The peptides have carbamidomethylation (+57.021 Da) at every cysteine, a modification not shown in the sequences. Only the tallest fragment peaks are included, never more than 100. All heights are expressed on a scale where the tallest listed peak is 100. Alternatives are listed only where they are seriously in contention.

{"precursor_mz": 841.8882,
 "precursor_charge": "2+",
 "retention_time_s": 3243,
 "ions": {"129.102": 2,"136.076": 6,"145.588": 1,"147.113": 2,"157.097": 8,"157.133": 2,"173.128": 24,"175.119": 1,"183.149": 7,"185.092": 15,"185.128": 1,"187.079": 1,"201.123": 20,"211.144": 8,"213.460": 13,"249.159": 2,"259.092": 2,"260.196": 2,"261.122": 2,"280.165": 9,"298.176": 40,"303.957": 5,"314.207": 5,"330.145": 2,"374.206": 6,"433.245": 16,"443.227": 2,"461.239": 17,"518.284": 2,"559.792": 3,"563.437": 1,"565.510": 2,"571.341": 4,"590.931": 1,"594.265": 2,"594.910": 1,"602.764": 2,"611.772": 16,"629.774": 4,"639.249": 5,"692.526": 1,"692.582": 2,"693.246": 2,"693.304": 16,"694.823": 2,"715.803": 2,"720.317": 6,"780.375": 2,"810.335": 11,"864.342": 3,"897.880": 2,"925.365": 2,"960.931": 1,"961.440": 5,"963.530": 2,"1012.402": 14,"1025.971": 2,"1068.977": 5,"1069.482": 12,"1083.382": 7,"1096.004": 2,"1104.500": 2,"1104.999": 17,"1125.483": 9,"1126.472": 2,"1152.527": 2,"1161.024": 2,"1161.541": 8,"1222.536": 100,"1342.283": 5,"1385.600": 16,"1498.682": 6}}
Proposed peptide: SPIYPLSDSETSACR
Chance of being right: 0.99
Modified residues: only the fixed ones; Elemental formula: C70H111N19O27S; Share of listed intensity explained: 70%; Cleavages seen: 9 of 14; Taxon: Mus musculus; Precursor neutral mass: 1681.762 Da
Annotated peaks: 175.119 y1; 594.265 y5; 810.335 y7; 925.365 y8; 1012.402 y9; 1125.483 y10; 1222.536 y11; 611.772 y11^2; 1385.600 y12; 693.304 y12^2; 1498.682 y13; 185.092 b2; 298.176 b3; 461.239 b4; 602.764 y11-H2O^2; 280.165 b3-H2O; 443.227 b4-H2O; 157.097 a2; 433.245 a4; 173.128 int. LS-CO; 183.149 int. PI-CO; 201.123 int. LS; 211.144 int. PI; 261.122 int. YP; 374.206 int. PIY; 136.076 imm. Y

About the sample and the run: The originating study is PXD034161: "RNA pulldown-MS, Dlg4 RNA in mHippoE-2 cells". The analysed material came from Mus musculus. Conditions of this sample: strain: mHippoE-2; material: hippocampal cell line lysate; extract: RNA pulldown, streptavidin-agarose, biotin elution. Digestion: trypsin. The instrument was Q Exactive HF.